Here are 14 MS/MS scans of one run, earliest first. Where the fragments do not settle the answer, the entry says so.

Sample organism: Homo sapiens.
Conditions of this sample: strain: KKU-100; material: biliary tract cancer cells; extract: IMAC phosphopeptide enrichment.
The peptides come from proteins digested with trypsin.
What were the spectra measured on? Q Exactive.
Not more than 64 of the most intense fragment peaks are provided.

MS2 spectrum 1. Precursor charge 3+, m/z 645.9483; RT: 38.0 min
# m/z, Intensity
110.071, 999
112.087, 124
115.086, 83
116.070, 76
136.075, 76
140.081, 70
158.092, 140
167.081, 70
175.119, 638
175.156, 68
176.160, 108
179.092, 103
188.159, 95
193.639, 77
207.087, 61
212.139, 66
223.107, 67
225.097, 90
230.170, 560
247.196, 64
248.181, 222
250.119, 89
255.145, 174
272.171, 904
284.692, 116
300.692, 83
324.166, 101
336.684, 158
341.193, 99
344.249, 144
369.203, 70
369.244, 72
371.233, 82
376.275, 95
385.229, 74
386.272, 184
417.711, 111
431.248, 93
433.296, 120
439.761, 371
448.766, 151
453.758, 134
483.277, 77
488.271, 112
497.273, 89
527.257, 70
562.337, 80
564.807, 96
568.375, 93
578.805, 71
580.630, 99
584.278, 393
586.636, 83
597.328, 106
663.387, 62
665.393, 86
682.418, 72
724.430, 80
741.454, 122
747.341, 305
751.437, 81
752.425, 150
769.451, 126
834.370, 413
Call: (tmt)-RLS(ph)GGSHSYGGES(ph)PR
Match confidence: high
Competing matches: (tmt)-RLSGGS(ph)HSYGGES(ph)PR (very low)
Localization is not certain.
PTMs: a TMT 6/10/11-plex tag on the N-terminus, phosphorylation on S3 and phosphorylation on S13 | Error: -0.5 ppm | Species: Homo sapiens | Precursor neutral mass: 1934.823 Da
Matched peaks for the first candidate:
| m/z | ion |
|---|---|
| 175.119 | y(1) |
| 272.171 | y(2) |
| 386.272 | b(1) |
| 193.639 | b(1)^2 |
| 158.092 | y(1)-17 |
| 255.145 | y(2)-17 |
| 341.193 | y(3)-98 |
| 527.257 | y(5)-98 |
| 584.278 | y(6)-98 |
| 747.341 | y(7)-98 |
| 834.370 | y(8)-98 |
| 568.375 | b(3)-98 |
| 284.692 | b(3)-98^2 |
| 682.418 | b(5)-98 |
| 769.451 | b(6)-98 |
| 385.229 | b(6)-98^2 |
| 453.758 | b(7)-98^2 |
| 497.273 | b(8)-98^2 |
| 578.805 | b(9)-98^2 |
| 207.087 | int SH-18 |
| 225.097 | int SH |
| 110.071 | immonium H |
| 112.087 | immonium R-17 |
| 136.075 | immonium Y |
| 230.170 | tag ion |

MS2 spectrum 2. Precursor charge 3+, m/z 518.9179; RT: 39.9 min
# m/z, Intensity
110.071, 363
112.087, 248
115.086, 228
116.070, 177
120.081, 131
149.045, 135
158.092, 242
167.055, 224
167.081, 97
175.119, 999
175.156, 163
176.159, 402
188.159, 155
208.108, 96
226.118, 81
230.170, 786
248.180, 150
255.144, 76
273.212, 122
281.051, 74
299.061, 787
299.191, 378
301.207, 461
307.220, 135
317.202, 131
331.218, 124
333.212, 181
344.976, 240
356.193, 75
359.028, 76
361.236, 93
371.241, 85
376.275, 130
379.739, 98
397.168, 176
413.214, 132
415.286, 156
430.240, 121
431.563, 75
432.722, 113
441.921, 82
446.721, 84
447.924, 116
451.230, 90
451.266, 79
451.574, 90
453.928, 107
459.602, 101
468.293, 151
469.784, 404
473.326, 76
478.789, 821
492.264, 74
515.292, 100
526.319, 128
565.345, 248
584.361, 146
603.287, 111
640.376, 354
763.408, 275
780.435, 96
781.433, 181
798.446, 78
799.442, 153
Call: (tmt)-LRRTS(ph)T(ph)FER
Match confidence: low
Competing matches: (tmt)-LRRT(ph)ST(ph)FER (very low); (tmt)-LRRT(ph)S(ph)TFER (very low)
Localization is not certain.
Species: Homo sapiens | Precursor neutral mass: 1553.732 Da
Matched peaks for the first candidate:
| m/z | ion |
|---|---|
| 175.119 | y(1) |
| 451.230 | y(3) |
| 226.118 | y(3)^2 |
| 158.092 | y(1)-17 |
| 112.087 | immonium R-17 |
| 120.081 | immonium F |
| 230.170 | tag ion |

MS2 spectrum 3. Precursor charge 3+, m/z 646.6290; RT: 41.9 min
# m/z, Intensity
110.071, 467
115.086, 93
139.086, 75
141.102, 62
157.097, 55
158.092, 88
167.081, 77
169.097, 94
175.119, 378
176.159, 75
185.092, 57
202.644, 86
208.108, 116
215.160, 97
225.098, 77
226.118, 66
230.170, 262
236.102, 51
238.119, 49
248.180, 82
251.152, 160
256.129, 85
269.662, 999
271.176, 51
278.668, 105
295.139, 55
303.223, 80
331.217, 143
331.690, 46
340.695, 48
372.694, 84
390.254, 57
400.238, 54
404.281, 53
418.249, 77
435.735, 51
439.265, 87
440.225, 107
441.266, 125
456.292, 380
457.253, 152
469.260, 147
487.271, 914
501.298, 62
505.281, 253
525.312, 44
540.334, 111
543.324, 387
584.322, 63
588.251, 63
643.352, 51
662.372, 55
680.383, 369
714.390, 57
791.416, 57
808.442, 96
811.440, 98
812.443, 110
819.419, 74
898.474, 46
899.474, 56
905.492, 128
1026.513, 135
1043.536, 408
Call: (tmt)-TSSPPS(ph)S(ph)PQHSPALR
Match confidence: moderate
Competing matches: (tmt)-TSS(ph)PPSS(ph)PQHSPALR (very low)
Localization is not certain.
Species: Homo sapiens | Precursor neutral mass: 1936.865 Da
Matched peaks for the first candidate:
| m/z | ion |
|---|---|
| 175.119 | y(1) |
| 456.292 | y(4) |
| 543.324 | y(5) |
| 680.383 | y(6) |
| 340.695 | y(6)^2 |
| 808.442 | y(7) |
| 905.492 | y(8) |
| 331.217 | b(1) |
| 418.249 | b(2) |
| 505.281 | b(3) |
| 158.092 | y(1)-17 |
| 271.176 | y(2)-17 |
| 439.265 | y(4)-17 |
| 525.312 | y(5)-18 |
| 662.372 | y(6)-18 |
| 331.690 | y(6)-18^2 |
| 791.416 | y(7)-17 |
| 400.238 | b(2)-18 |
| 487.271 | b(3)-18 |
| 584.322 | b(4)-18 |
| 303.223 | a(1) |
| 390.254 | a(2) |
| 141.102 | int PA-28 |
| 157.097 | int SP-28 |
| 167.081 | int SP-18 |
| 169.097 | int PA |
| 185.092 | int SP |
| 225.098 | int HS |
| 226.118 | int PQ |
| 238.119 | int SPA-18 |
| 256.129 | int SPA |
| 110.071 | immonium H |
| 230.170 | tag ion |

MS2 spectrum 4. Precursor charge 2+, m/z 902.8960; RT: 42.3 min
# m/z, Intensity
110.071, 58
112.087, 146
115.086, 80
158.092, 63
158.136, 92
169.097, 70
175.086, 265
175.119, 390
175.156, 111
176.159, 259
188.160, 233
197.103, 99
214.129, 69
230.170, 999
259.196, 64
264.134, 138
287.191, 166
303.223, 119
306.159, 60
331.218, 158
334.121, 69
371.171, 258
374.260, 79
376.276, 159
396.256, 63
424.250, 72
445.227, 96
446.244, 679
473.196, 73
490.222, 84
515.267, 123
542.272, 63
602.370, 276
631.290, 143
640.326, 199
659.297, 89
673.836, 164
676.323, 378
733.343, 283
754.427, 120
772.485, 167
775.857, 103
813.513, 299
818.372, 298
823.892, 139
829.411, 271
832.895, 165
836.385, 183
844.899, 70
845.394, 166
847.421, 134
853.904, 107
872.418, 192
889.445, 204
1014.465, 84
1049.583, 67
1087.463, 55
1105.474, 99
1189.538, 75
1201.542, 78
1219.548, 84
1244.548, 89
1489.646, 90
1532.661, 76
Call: (tmt)-TDS(ph)TSDGRPAWM(ox)R
Match confidence: moderate
Competing matches: (tmt)-TDST(ph)SDGRPAWM(ox)R (very low); (tmt)-TDSTS(ph)DGRPAWM(ox)R (very low)
Localization is not certain.
Species: Homo sapiens | Precursor neutral mass: 1803.777 Da
Matched peaks for the first candidate:
| m/z | ion |
|---|---|
| 175.119 | y(1) |
| 676.323 | y(5) |
| 889.445 | y(7) |
| 445.227 | y(7)^2 |
| 331.218 | b(1) |
| 446.244 | b(2) |
| 158.092 | y(1)-17 |
| 490.222 | y(3)-18 |
| 659.297 | y(5)-17 |
| 872.418 | y(7)-17 |
| 631.290 | y(11)-98^2 |
| 515.267 | b(3)-98 |
| 818.372 | b(6)-98 |
| 303.223 | a(1) |
| 853.904 | prec-98^2 |
| 112.087 | immonium R-17 |
| 230.170 | tag ion |

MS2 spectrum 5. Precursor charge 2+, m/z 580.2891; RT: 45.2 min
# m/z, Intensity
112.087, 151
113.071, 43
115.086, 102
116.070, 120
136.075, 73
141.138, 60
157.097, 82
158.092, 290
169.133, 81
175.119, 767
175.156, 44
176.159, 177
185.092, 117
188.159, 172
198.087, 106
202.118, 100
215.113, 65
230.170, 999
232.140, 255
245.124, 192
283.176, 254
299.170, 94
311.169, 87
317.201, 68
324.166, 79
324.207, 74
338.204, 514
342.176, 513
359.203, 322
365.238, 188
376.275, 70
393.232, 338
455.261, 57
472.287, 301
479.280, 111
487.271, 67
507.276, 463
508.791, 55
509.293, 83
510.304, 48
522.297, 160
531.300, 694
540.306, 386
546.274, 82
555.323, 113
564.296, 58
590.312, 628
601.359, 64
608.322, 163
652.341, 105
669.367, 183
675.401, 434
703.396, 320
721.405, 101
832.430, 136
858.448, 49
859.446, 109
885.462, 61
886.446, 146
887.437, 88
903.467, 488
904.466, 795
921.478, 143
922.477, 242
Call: (tmt)-YNT(ph)LPSR
Match confidence: very high
PTMs: a TMT 6/10/11-plex tag on the N-terminus and phosphorylation on T3 | Error: -0.1 ppm | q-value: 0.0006 | Species: Homo sapiens | Precursor neutral mass: 1158.564 Da
Matched peaks:
| m/z | ion |
|---|---|
| 175.119 | y(1) |
| 359.203 | y(3) |
| 472.287 | y(4) |
| 393.232 | b(1) |
| 507.276 | b(2) |
| 158.092 | y(1)-17 |
| 245.124 | y(2)-17 |
| 342.176 | y(3)-17 |
| 455.261 | y(4)-17 |
| 555.323 | y(5)-98 |
| 669.367 | y(6)-98 |
| 590.312 | b(3)-98 |
| 703.396 | b(4)-98 |
| 365.238 | a(1) |
| 479.280 | a(2) |
| 531.300 | prec-98^2 |
| 157.097 | int PS-28 |
| 185.092 | int PS |
| 112.087 | immonium R-17 |
| 136.075 | immonium Y |
| 230.170 | tag ion |

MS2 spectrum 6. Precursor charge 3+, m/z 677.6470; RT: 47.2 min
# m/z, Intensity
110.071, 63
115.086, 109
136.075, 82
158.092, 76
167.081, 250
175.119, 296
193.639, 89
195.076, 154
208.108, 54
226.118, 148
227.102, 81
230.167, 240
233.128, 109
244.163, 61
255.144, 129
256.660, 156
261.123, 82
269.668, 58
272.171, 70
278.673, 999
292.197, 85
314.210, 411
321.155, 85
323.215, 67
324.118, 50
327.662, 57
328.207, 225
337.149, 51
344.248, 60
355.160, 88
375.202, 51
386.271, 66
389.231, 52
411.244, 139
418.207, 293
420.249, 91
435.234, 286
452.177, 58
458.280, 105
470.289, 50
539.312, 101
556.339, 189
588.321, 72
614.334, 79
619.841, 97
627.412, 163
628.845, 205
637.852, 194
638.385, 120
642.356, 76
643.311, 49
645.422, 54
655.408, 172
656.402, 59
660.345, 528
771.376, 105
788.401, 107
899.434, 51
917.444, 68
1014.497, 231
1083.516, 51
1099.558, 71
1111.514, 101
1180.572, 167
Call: (tmt)-RTS(ph)VPS(ph)PEQPQPYR
Match confidence: very high
PTMs: a TMT 6/10/11-plex tag on the N-terminus, phosphorylation on S3 and phosphorylation on S6 | Error: -1.7 ppm | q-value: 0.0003 | Species: Homo sapiens | Precursor neutral mass: 2029.919 Da
Matched peaks:
| m/z | ion |
|---|---|
| 175.119 | y(1) |
| 435.234 | y(3) |
| 660.345 | y(5) |
| 788.401 | y(6) |
| 917.444 | y(7) |
| 1014.497 | y(8) |
| 386.271 | b(1) |
| 193.639 | b(1)^2 |
| 244.163 | b(2)^2 |
| 327.662 | b(3)^2 |
| 158.092 | y(1)-17 |
| 321.155 | y(2)-17 |
| 418.207 | y(3)-17 |
| 771.376 | y(6)-17 |
| 899.434 | y(7)-18 |
| 1083.516 | y(9)-98 |
| 1180.572 | y(10)-98 |
| 470.289 | b(2)-17 |
| 556.339 | b(3)-98 |
| 278.673 | b(3)-98^2 |
| 655.408 | b(4)-98 |
| 328.207 | b(4)-98^2 |
| 226.118 | int QP |
| 227.102 | int PE |
| 233.128 | int PY-28 |
| 261.123 | int PY |
| 337.149 | int PEQ-18 |
| 355.160 | int PEQ |
| 136.075 | immonium Y |

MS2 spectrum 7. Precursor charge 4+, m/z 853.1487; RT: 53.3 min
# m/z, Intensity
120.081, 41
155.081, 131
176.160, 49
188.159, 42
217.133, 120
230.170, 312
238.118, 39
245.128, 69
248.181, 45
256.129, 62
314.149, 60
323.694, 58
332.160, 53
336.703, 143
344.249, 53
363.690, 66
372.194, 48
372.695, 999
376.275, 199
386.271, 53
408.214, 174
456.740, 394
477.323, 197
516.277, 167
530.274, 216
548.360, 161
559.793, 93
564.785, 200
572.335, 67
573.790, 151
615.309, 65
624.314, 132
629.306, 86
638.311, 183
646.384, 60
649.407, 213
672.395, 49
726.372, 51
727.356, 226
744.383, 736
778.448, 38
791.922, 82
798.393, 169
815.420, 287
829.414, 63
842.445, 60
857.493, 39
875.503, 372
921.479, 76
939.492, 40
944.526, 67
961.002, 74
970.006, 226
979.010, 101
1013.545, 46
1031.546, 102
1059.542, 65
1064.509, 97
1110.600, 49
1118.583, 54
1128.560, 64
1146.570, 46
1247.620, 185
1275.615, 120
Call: (tmt)-RGEGDAPFSEPGTTS(ph)TQRPSS(ph)PETATK(tmt)
Match confidence: very low
Competing matches: (tmt)-RGEGDAPFSEPGTTST(ph)QRPSS(ph)PETATK(tmt) (very low); (tmt)-RGEGDAPFSEPGTT(ph)STQRPSS(ph)PETATK(tmt) (very low); (tmt)-RGEGDAPFSEPGTTSTQRPS(ph)S(ph)PETATK(tmt) (very low)
Localization is not certain.
Precursor neutral mass: 3408.566 Da
Matched peaks for the first candidate:
| m/z | ion |
|---|---|
| 376.275 | y(1) |
| 477.323 | y(2) |
| 548.360 | y(3) |
| 649.407 | y(4) |
| 778.448 | y(5) |
| 875.503 | y(6) |
| 386.271 | b(1) |
| 572.335 | b(3) |
| 744.383 | b(5) |
| 372.695 | b(5)^2 |
| 815.420 | b(6) |
| 408.214 | b(6)^2 |
| 456.740 | b(7)^2 |
| 1059.542 | b(8) |
| 530.274 | b(8)^2 |
| 1146.570 | b(9) |
| 573.790 | b(9)^2 |
| 1275.615 | b(10) |
| 638.311 | b(10)^2 |
| 857.493 | y(6)-18 |
| 944.526 | y(7)-98 |
| 516.277 | y(8)-98^2 |
| 726.372 | b(5)-18 |
| 727.356 | b(5)-17 |
| 363.690 | b(5)-18^2 |
| 798.393 | b(6)-17 |
| 1128.560 | b(9)-18 |
| 564.785 | b(9)-18^2 |
| 629.306 | b(10)-18^2 |
| 1031.546 | a(8) |
| 1118.583 | a(9) |
| 1247.620 | a(10) |
| 155.081 | int PG |
| 217.133 | int PF-28 |
| 238.118 | int PGT-18 |
| 245.128 | int PF |
| 256.129 | int PGT |
| 314.149 | int PFS-18 |
| 332.160 | int PFS |
| 120.081 | immonium F |
| 230.170 | tag ion |

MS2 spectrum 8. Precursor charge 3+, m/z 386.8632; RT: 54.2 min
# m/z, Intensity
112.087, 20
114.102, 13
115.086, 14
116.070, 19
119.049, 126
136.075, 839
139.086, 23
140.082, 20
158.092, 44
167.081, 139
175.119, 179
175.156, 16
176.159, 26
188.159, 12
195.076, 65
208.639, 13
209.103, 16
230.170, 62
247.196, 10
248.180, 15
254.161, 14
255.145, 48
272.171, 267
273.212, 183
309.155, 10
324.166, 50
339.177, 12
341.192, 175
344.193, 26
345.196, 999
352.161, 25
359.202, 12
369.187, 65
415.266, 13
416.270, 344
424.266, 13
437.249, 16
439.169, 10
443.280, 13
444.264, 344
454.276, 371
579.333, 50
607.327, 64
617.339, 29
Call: (tmt)-DVYLS(ph)PR
Match confidence: very high
PTMs: a TMT 6/10/11-plex tag on the N-terminus and phosphorylation on S5 | Error: -0.6 ppm | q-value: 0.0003 | Precursor neutral mass: 1157.568 Da
Matched peaks:
| m/z | ion |
|---|---|
| 175.119 | y(1) |
| 272.171 | y(2) |
| 439.169 | y(3) |
| 345.196 | b(1) |
| 444.264 | b(2) |
| 607.327 | b(3) |
| 158.092 | y(1)-17 |
| 254.161 | y(2)-18 |
| 255.145 | y(2)-17 |
| 341.192 | y(3)-98 |
| 454.276 | y(4)-98 |
| 617.339 | y(5)-98 |
| 416.270 | a(2) |
| 579.333 | a(3) |
| 112.087 | immonium R-17 |
| 136.075 | immonium Y |
| 230.170 | tag ion |

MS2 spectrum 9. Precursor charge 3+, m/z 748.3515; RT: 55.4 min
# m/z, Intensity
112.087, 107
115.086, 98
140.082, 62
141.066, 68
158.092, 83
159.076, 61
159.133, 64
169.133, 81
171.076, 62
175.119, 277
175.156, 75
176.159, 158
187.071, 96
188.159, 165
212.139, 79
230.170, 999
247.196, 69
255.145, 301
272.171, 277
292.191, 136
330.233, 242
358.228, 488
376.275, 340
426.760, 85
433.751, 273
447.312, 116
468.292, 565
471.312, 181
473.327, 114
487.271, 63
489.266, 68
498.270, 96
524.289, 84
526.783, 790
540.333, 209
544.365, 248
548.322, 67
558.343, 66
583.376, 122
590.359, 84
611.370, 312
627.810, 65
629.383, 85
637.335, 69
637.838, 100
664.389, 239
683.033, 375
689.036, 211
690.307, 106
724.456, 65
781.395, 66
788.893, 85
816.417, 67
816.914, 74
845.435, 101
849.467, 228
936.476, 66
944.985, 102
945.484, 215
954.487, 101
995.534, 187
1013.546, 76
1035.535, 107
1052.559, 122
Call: (tmt)-QLS(ph)ALS(ph)SDGEGQGRPVPR
Match confidence: moderate
Competing matches: (tmt)-QLSALS(ph)S(ph)DGEGQGRPVPR (very low)
Localization is not certain.
Species: Homo sapiens | Precursor neutral mass: 2242.033 Da
Matched peaks for the first candidate:
| m/z | ion |
|---|---|
| 175.119 | y(1) |
| 272.171 | y(2) |
| 468.292 | y(4) |
| 433.751 | y(8)^2 |
| 995.534 | y(9) |
| 498.270 | y(9)^2 |
| 1052.559 | y(10) |
| 526.783 | y(10)^2 |
| 627.810 | y(12)^2 |
| 358.228 | b(1) |
| 471.312 | b(2) |
| 158.092 | y(1)-17 |
| 255.145 | y(2)-17 |
| 664.389 | y(6)-17 |
| 849.467 | y(8)-17 |
| 489.266 | y(9)-18^2 |
| 1035.535 | y(10)-17 |
| 540.333 | b(3)-98 |
| 611.370 | b(4)-98 |
| 724.456 | b(5)-98 |
| 330.233 | a(1) |
| 159.076 | int GE-28 |
| 187.071 | int GE |
| 112.087 | immonium R-17 |
| 230.170 | tag ion |

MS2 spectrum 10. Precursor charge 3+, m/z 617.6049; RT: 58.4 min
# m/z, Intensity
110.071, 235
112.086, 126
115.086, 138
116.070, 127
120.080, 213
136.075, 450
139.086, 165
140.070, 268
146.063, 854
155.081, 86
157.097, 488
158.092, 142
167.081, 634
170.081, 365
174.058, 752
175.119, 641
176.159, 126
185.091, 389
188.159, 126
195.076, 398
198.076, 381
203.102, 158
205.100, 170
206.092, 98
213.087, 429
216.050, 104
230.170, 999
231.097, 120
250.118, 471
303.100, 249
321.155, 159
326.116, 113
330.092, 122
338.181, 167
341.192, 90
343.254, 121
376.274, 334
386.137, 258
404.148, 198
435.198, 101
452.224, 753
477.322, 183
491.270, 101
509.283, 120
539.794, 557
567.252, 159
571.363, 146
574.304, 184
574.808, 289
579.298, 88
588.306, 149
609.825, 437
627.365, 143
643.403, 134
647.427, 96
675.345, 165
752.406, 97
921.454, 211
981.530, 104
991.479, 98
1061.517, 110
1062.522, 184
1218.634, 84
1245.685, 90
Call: (ac)-METMAS(ph)PGK(tmt)DNYR
Match confidence: very high
PTMs: acetylation on the N-terminus, phosphorylation on S6 and a TMT 6/10/11-plex tag on K9 | Error: -0.8 ppm | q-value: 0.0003 | Species: Homo sapiens | Precursor neutral mass: 1849.793 Da
Matched peaks:
| m/z | ion |
|---|---|
| 175.119 | y(1) |
| 338.181 | y(2) |
| 452.224 | y(3) |
| 567.252 | y(4) |
| 981.530 | y(6) |
| 491.270 | y(6)^2 |
| 539.794 | y(7)^2 |
| 174.058 | b(1) |
| 303.100 | b(2) |
| 404.148 | b(3) |
| 158.092 | y(1)-17 |
| 321.155 | y(2)-17 |
| 435.198 | y(3)-17 |
| 574.304 | y(8)-98^2 |
| 1218.634 | y(9)-98 |
| 609.825 | y(9)-98^2 |
| 675.345 | y(10)-98^2 |
| 386.137 | b(3)-18 |
| 146.063 | a(1) |
| 155.081 | int PG |
| 203.102 | int ET-28 |
| 213.087 | int ET-18 |
| 231.097 | int ET |
| 627.365 | int PGK(tmt)D |
| 112.086 | immonium R-17 |
| 136.075 | immonium Y |
| 230.170 | tag ion |

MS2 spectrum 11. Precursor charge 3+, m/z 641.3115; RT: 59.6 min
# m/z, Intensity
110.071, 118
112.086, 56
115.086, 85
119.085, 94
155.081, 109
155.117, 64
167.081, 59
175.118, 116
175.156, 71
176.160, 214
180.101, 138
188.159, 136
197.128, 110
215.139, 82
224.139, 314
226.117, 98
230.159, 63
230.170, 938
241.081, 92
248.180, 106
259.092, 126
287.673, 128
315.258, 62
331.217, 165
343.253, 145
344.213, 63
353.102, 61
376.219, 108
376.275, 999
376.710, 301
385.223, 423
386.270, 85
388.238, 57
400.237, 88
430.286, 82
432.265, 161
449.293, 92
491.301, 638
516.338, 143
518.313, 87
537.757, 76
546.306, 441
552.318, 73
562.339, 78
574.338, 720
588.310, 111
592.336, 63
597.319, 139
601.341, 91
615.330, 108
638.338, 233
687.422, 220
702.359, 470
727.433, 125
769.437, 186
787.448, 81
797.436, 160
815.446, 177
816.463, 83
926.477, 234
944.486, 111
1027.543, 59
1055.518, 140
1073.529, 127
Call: (tmt)-TTNSS(ph)LEEIM(ox)DK(tmt)
Match confidence: low
Competing matches: (tmt)-TTNS(ph)SLEEIM(ox)DK(tmt) (low)
Localization is not certain.
Species: Homo sapiens | Precursor neutral mass: 1920.913 Da
Matched peaks for the first candidate:
| m/z | ion |
|---|---|
| 376.275 | y(1) |
| 491.301 | y(2) |
| 638.338 | y(3) |
| 376.219 | y(4)^2 |
| 331.217 | b(1) |
| 432.265 | b(2) |
| 546.306 | b(3) |
| 574.338 | y(3)-64 |
| 687.422 | y(4)-64 |
| 344.213 | y(4)-64^2 |
| 816.463 | y(5)-64 |
| 615.330 | b(4)-18 |
| 702.359 | b(5)-98 |
| 815.446 | b(6)-98 |
| 944.486 | b(7)-98 |
| 1073.529 | b(8)-98 |
| 518.313 | a(3) |
| 230.170 | tag ion |

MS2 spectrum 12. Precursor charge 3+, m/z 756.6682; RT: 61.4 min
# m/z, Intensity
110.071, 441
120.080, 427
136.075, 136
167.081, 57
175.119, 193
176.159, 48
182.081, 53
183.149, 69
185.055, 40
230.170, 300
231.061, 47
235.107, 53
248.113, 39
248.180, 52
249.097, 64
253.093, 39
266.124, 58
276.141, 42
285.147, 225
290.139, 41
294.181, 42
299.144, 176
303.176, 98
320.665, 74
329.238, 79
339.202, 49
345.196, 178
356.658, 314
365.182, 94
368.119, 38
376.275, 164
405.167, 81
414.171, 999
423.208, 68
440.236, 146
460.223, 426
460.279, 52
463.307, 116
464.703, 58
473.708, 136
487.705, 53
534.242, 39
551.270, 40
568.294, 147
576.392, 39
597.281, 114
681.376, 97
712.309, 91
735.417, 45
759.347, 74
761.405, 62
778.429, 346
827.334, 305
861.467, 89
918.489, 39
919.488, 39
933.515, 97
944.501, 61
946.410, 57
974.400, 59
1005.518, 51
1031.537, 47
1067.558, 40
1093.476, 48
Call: (tmt)-DDHDDFFSTT(ph)PLQHQR
Match confidence: high
Competing matches: (tmt)-DDHDDFFS(ph)TTPLQHQR (very low); (tmt)-DDHDDFFST(ph)TPLQHQR (very low)
Localization is not certain.
PTMs: a TMT 6/10/11-plex tag on the N-terminus and phosphorylation on T10 | Error: -0.9 ppm | Species: Homo sapiens | Precursor neutral mass: 2266.983 Da
Matched peaks for the first candidate:
| m/z | ion |
|---|---|
| 175.119 | y(1) |
| 303.176 | y(2) |
| 440.236 | y(3) |
| 568.294 | y(4) |
| 681.376 | y(5) |
| 778.429 | y(6) |
| 345.196 | b(1) |
| 460.223 | b(2) |
| 597.281 | b(3) |
| 299.144 | b(3)^2 |
| 712.309 | b(4) |
| 356.658 | b(4)^2 |
| 827.334 | b(5) |
| 414.171 | b(5)^2 |
| 974.400 | b(6) |
| 487.705 | b(6)^2 |
| 423.208 | y(3)-17 |
| 551.270 | y(4)-17 |
| 276.141 | y(4)-17^2 |
| 761.405 | y(6)-17 |
| 861.467 | y(7)-98 |
| 290.139 | b(3)-18^2 |
| 405.167 | b(5)-18^2 |
| 946.410 | a(6) |
| 231.061 | int DD |
| 235.107 | int FS |
| 253.093 | int DH |
| 266.124 | int QH |
| 339.202 | int PLQ |
| 368.119 | int DHD |
| 110.071 | immonium H |
| 120.080 | immonium F |
| 230.170 | tag ion |

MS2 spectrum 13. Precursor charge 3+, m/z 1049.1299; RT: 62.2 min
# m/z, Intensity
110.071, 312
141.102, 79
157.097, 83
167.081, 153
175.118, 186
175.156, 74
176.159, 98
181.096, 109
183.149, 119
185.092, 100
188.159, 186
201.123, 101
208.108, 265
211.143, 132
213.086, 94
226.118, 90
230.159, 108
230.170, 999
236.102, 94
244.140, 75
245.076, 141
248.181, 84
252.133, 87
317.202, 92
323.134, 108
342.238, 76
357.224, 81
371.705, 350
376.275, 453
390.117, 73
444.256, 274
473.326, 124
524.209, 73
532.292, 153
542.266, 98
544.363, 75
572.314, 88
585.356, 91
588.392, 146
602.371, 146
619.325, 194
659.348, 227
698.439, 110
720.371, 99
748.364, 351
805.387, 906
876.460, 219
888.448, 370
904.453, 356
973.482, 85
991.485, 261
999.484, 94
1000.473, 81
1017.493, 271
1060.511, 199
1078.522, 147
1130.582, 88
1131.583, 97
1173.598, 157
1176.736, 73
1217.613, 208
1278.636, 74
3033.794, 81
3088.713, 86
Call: (tmt)-SQSSEGVSSLSSS(ph)PSNSLETQSQSLS(ph)R
Match confidence: low
Competing matches: (tmt)-SQSSEGVSSLSS(ph)SPSNSLETQSQSLS(ph)R (very low); (tmt)-SQSSEGVSSLSSSPS(ph)NSLETQSQSLS(ph)R (very low)
Localization is not certain.
Species: Homo sapiens | Precursor neutral mass: 3144.368 Da
Matched peaks for the first candidate:
| m/z | ion |
|---|---|
| 175.118 | y(1) |
| 317.202 | b(1) |
| 532.292 | b(3) |
| 619.325 | b(4) |
| 748.364 | b(5) |
| 805.387 | b(6) |
| 904.453 | b(7) |
| 991.485 | b(8) |
| 1078.522 | b(9) |
| 1278.636 | b(11) |
| 244.140 | y(2)-98 |
| 357.224 | y(3)-98 |
| 444.256 | y(4)-98 |
| 572.314 | y(5)-98 |
| 659.348 | y(6)-98 |
| 888.448 | y(8)-98 |
| 1017.493 | y(9)-98 |
| 1130.582 | y(10)-98 |
| 1217.613 | y(11)-98 |
| 973.482 | b(8)-18 |
| 1060.511 | b(9)-18 |
| 1173.598 | b(10)-18 |
| 720.371 | a(5) |
| 876.460 | a(7) |
| 157.097 | int GV |
| 167.081 | int PS-18 |
| 185.092 | int PS |
| 201.123 | int SL |
| 230.170 | tag ion |
| 1131.583 | y(10)-98 13C |

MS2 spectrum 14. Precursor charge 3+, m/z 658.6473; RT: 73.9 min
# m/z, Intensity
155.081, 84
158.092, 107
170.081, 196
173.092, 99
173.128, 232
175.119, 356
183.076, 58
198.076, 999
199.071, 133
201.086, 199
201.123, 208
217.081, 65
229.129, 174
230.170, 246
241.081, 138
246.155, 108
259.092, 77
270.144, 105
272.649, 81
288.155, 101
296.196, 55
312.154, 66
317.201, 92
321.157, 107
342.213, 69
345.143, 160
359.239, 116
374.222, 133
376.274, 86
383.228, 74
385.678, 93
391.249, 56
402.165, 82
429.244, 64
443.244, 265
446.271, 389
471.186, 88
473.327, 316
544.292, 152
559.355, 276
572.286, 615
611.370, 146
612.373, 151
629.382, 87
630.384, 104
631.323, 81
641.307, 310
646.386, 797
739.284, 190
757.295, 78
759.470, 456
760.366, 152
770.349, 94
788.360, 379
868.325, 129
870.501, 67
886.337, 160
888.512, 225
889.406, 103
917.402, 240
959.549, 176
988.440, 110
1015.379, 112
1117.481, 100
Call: (tmt)-SGS(ph)ESEEAELSLSLAR
Match confidence: very high
PTMs: a TMT 6/10/11-plex tag on the N-terminus and phosphorylation on S3 | Error: +0.4 ppm | Species: Homo sapiens | Precursor neutral mass: 1972.920 Da
Matched peaks:
| m/z | ion |
|---|---|
| 175.119 | y(1) |
| 246.155 | y(2) |
| 359.239 | y(3) |
| 446.271 | y(4) |
| 559.355 | y(5) |
| 646.386 | y(6) |
| 759.470 | y(7) |
| 888.512 | y(8) |
| 959.549 | y(9) |
| 317.201 | b(1) |
| 374.222 | b(2) |
| 757.295 | b(5) |
| 886.337 | b(6) |
| 1015.379 | b(7) |
| 158.092 | y(1)-17 |
| 229.129 | y(2)-17 |
| 342.213 | y(3)-17 |
| 429.244 | y(4)-17 |
| 870.501 | y(8)-18 |
| 443.244 | b(3)-98 |
| 572.286 | b(4)-98 |
| 739.284 | b(5)-18 |
| 788.360 | b(6)-98 |
| 868.325 | b(6)-18 |
| 917.402 | b(7)-98 |
| 988.440 | b(8)-98 |
| 1117.481 | b(9)-98 |
| 173.092 | int EA-28 |
| 173.128 | int LS-28 |
| 183.076 | int EA-18 |
| 199.071 | int ES-18 |
| 201.086 | int EA |
| 201.123 | int LS |
| 217.081 | int ES |
| 241.081 | int EE-18 |
| 259.092 | int EE |
| 270.144 | int SLS-18 |
| 288.155 | int SLS |
| 230.170 | tag ion |